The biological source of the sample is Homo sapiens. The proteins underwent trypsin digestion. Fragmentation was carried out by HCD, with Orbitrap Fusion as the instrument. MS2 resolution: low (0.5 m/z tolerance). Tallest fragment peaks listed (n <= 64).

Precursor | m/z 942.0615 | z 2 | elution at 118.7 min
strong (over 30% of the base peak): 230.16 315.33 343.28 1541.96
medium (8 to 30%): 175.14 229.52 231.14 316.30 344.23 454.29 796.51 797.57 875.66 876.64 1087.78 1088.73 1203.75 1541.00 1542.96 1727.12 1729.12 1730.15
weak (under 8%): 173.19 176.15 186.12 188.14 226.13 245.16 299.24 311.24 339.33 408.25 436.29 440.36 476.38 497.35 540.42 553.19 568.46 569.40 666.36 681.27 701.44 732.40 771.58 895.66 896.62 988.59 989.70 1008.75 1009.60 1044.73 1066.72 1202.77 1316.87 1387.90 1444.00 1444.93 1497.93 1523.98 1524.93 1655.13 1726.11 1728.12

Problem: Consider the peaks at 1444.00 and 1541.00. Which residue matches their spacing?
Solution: The observed gap, 97.00, agrees with the residue mass of proline (P), 97.05.

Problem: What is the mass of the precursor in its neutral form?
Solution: Evaluating 2 × (m/z − 1.00728) gives 1882.108 Da.

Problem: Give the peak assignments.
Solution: y1 = 175.14 | y4 = 476.38 | y8 = 875.66 | y9 = 988.59 | y10 = 1087.78 | y11 = 1202.77 | y14 = 1444.00 | y15 = 1541.00 | b1 = 343.28 | b2 = 440.36 | b3 = 497.35 | b4 = 568.46 | b6 = 796.51 | b7 = 895.66 | b8 = 1008.75 | y2-NH3 = 245.16 | y15-NH3 = 1523.98 | a1 = 315.33 | a4 = 540.42 | b4 iso1 = 569.40 | y15-NH3 iso1 = 1524.93

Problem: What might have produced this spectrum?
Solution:
1) (+229.16)-LPGAIDVIGQTITISR (confident, 99%)

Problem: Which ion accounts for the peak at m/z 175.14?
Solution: m/z 175.14 is due to y1, that is, the last residue (R), charge 1+.